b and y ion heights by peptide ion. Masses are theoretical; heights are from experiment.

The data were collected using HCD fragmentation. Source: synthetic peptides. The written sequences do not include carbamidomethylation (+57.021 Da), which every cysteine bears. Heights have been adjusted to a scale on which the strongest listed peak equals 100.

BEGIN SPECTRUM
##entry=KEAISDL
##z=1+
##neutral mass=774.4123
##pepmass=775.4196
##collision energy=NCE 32
  (132.102 6) <y(1)>
  (247.129 13) <y(2)>
  (258.145 54) <b(2)>
  (329.182 73) <b(3)>
  (334.161 31) <y(3)>
  (442.266 100) <b(4)>
  (447.245 9) <y(4)>
  (518.282 16) <y(5)>
  (529.298 29) <b(5)>
  (644.325 67) <b(6)>
END SPECTRUM

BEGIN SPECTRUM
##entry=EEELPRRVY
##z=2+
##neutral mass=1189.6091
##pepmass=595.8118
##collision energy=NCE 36
  (182.081 35) <y(1)>
  (259.092 59) <b(2)>
  (345.706 29) <y(5)++>
  (388.135 38) <b(3)>
  (402.248 100) <y(6)++>
  (437.251 21) <y(3)>
  (455.741 71) <b(7)++>
  (466.769 85) <y(7)++>
  (505.275 53) <b(8)++>
  (531.291 79) <y(8)++>
  (690.405 15) <y(5)>
END SPECTRUM

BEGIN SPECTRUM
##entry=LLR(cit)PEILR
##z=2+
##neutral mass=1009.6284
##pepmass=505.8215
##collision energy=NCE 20
  (175.119 1) <y(1)>
  (227.175 41) <b(2)>
  (288.203 1) <y(2)>
  (314.195 4) <y(5)++>
  (384.261 29) <b(3)>
  (392.737 38) <y(6)++>
  (449.279 8) <y(7)++>
  (627.382 100) <y(5)>
  (784.468 14) <y(6)>
END SPECTRUM

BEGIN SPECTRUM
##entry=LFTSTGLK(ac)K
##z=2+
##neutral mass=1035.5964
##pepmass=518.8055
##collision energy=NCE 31
  (147.113 5) <y(1)>
  (261.160 25) <b(2)>
  (317.218 14) <y(2)>
  (362.207 5) <b(3)>
  (430.302 4) <y(3)>
  (487.324 12) <y(4)>
  (588.372 17) <y(5)>
  (675.404 27) <y(6)>
  (776.451 100) <y(7)>
  (923.520 17) <y(8)>
END SPECTRUM

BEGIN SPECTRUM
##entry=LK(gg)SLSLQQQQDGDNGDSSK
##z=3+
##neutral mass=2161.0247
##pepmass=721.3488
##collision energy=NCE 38
  (147.113 35) <y(1)>
  (234.145 31) <y(2)>
  (321.177 80) <y(3)>
  (356.229 32) <b(2)>
  (436.204 24) <y(4)>
  (442.764 4) <b(7)++>
  (443.261 33) <b(3)>
  (493.225 56) <y(5)>
  (506.793 4) <b(8)++>
  (556.345 20) <b(4)>
  (607.268 73) <y(6)>
  (643.377 82) <b(5)>
  (722.295 20) <y(7)>
  (756.461 51) <b(6)>
  (779.317 95) <y(8)>
  (884.520 25) <b(7)>
  (894.344 100) <y(9)>
  (1022.402 23) <y(10)>
  (1150.461 8) <y(11)>
END SPECTRUM

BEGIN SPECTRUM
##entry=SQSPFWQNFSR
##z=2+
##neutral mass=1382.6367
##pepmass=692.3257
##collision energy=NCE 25
  (175.119 4) <y(1)>
  (216.098 73) <b(2)>
  (262.151 8) <y(2)>
  (303.130 39) <b(3)>
  (400.183 1) <b(4)>
  (409.219 7) <y(3)>
  (419.204 2) <y(6)++>
  (492.738 4) <y(7)++>
  (523.262 15) <y(4)>
  (541.264 100) <y(8)++>
  (547.251 2) <b(5)>
  (584.780 77) <y(9)++>
  (648.810 2) <y(10)++>
  (651.321 29) <y(5)>
  (733.330 3) <b(6)>
  (837.400 34) <y(6)>
  (861.389 2) <b(7)>
  (984.469 14) <y(7)>
  (1081.521 97) <y(8)>
  (1168.553 71) <y(9)>
END SPECTRUM

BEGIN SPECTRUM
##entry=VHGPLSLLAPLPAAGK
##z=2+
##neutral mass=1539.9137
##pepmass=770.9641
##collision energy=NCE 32
  (147.113 5) <y(1)>
  (204.134 17) <y(2)>
  (237.135 100) <b(2)>
  (275.171 18) <y(3)>
  (294.156 37) <b(3)>
  (346.208 5) <y(4)>
  (409.250 1) <b(8)++>
  (443.261 85) <y(5)>
  (444.769 3) <b(9)++>
  (493.295 5) <b(10)++>
  (504.293 8) <b(5)>
  (549.837 1) <b(11)++>
  (556.345 3) <y(6)>
  (591.325 6) <b(6)>
  (598.364 2) <b(12)++>
  (652.900 1) <y(14)++>
  (653.398 65) <y(7)>
  (704.409 11) <b(7)>
  (721.430 35) <y(15)++>
  (724.435 31) <y(8)>
  (817.493 14) <b(8)>
  (837.519 19) <y(9)>
  (888.530 28) <b(9)>
  (950.603 10) <y(10)>
  (985.583 2) <b(10)>
  (1037.635 12) <y(11)>
  (1098.667 16) <b(11)>
  (1150.719 2) <y(12)>
  (1247.772 17) <y(13)>
  (1266.757 3) <b(13)>
  (1304.794 49) <y(14)>
  (1337.794 2) <b(14)>
  (1394.815 1) <b(15)>
END SPECTRUM

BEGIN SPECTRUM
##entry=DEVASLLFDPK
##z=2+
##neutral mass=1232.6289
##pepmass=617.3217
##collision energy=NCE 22
  (147.113 2) <y(1)>
  (244.166 37) <y(2)>
  (245.077 100) <b(2)>
  (344.145 55) <b(3)>
  (359.193 19) <y(3)>
  (415.182 22) <b(4)>
  (495.287 11) <y(9)++>
  (502.214 7) <b(5)>
  (506.261 23) <y(4)>
  (615.298 8) <b(6)>
  (619.345 32) <y(5)>
  (728.383 12) <b(7)>
  (732.429 18) <y(6)>
  (819.461 56) <y(7)>
  (875.451 5) <b(8)>
  (890.498 90) <y(8)>
  (989.567 38) <y(9)>
END SPECTRUM